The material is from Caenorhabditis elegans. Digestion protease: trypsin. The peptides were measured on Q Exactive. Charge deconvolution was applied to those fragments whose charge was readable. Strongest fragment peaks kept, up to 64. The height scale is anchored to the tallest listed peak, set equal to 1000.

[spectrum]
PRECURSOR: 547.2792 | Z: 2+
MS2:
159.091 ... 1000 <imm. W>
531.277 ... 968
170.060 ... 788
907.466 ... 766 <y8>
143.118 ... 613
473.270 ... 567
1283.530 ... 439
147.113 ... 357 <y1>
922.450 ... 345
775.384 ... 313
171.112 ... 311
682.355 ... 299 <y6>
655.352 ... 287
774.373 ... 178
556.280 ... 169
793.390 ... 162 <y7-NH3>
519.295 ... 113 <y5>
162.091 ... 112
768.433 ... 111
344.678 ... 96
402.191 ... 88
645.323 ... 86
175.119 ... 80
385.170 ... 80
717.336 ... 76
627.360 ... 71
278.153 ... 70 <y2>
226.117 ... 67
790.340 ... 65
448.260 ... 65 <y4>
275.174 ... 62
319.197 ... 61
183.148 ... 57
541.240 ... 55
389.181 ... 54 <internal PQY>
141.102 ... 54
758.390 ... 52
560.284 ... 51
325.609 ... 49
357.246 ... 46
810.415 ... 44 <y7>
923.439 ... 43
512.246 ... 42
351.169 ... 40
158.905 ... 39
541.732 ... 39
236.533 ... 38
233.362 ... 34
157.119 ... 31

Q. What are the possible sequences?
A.
  WPQYAGLMK (confidence 0.99)

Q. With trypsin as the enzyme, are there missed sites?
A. No.

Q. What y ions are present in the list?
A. y1, y2, y4, y5, y6, y7 and y8.

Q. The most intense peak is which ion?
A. The signal at m/z 159.091 corresponds to imm. W, namely the immonium ion of tryptophan.